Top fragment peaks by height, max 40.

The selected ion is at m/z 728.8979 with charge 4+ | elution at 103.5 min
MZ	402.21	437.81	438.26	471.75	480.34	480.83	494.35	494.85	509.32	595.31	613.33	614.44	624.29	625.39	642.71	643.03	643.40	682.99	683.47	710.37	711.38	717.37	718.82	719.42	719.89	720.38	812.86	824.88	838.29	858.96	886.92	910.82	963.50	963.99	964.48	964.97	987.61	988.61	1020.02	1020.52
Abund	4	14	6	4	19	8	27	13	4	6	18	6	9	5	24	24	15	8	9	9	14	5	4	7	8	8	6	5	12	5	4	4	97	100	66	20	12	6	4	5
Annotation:
963.99,y17 2+
1020.02,y18 2+ +I
437.81,b6 2+
987.61,b7 +I
494.35,b7 2+
642.71,y17 3+ or b10 2+
988.61,b7 M+1
Likeliest peptide: IAAGEK(itraq8)IPLSQEEITLQGHAFEAR, 60%
Measured neutral mass: 2911.562 Da

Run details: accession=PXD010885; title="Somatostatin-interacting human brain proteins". The origin of the sample is Homo sapiens. Sample details: material: brain frontal lobe extract; clinical group: non-dementia postmortem; extract: streptavidin affinity capture eluate with biotinylated somatostatin peptide baits; mixed baits: SST28, SST14, SST14Δ7–10 control. The protein sample was treated with trypsin for digestion. The spectra come from Orbitrap Fusion ETD, and fragmentation was by CID. Expect fragment mass errors of up to 0.5 m/z.